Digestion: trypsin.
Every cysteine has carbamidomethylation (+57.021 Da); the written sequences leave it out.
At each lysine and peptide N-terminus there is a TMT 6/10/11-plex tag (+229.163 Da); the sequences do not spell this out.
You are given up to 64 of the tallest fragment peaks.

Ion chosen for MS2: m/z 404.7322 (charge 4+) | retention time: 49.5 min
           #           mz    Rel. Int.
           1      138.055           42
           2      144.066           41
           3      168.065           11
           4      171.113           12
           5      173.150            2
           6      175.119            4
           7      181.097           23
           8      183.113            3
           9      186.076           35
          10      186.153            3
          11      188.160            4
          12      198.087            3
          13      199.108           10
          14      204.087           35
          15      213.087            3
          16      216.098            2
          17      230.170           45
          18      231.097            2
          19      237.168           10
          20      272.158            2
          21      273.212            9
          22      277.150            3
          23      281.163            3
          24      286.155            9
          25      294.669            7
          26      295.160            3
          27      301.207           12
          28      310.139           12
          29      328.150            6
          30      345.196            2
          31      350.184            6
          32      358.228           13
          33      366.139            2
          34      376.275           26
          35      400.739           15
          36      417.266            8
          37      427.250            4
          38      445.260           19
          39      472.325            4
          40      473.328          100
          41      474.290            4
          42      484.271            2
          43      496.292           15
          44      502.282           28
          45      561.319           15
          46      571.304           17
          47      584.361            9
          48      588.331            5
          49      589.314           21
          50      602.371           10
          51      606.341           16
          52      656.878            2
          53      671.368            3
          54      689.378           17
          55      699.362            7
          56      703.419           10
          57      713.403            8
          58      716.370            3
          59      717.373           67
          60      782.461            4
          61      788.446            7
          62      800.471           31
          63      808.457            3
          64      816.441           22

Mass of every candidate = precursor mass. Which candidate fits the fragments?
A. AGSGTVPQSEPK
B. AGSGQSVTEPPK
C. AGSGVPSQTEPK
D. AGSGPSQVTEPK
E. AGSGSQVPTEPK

Choice E (AGSGSQVPTEPK). For the b and y ions, the match counts are 8 for A, 11 for B, 9 for C, 9 for D and 14 for E.

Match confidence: very strong, 99%
Ions assigned: int. PT-CO at 171.11, int. PT-H2O at 181.10, int. SQ-H2O at 198.09, int. PT at 199.11, int. TE-H2O at 213.09, int. SQ at 216.10, whole tag at 230.17, int. TE at 231.10, y2^2+ at 237.17, a1 at 273.21, b1 at 301.21, int. PTE-H2O at 310.14, int. PTE at 328.15, b2 at 358.23, y1 at 376.28, y5^2+ at 400.74, a3 at 417.27, b3-H2O at 427.25, b3 at 445.26, y2 at 473.33, a4 at 474.29, b4-H2O at 484.27, b4 at 502.28, a5 at 561.32, b5-H2O at 571.30, y3-H2O at 584.36, b5 at 589.31, y3 at 602.37, a6 at 689.38, b6-H2O at 699.36, y4 at 703.42, b6 at 717.37, y5-H2O at 782.46, a7 at 788.45, y5 at 800.47, prec^2+ at 808.46, b7 at 816.44